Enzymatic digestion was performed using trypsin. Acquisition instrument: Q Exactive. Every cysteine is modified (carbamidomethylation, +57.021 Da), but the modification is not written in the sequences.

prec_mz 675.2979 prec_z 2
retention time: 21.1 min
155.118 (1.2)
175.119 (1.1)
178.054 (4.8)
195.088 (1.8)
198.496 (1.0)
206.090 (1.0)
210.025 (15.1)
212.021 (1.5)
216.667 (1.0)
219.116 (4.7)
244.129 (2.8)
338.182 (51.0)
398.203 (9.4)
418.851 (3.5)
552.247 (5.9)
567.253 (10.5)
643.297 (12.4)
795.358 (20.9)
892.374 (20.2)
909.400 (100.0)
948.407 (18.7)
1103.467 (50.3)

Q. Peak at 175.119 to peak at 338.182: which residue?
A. The residue mass of tyrosine (Y) is 163.063, which matches the gap of 163.063.

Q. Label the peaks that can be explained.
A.
- y1, 175.119
- y2, 338.182
- y4, 567.253
- y6, 795.358
- y7, 909.400
- y9 2+, 552.247
- y7-NH3, 892.374
- a2, 219.116
- p-CH4SO 2+, 643.297
- internal-GH, 195.088

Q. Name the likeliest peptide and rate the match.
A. M(+15.99)VGHNLDNDYR
Confidence in the match: 99%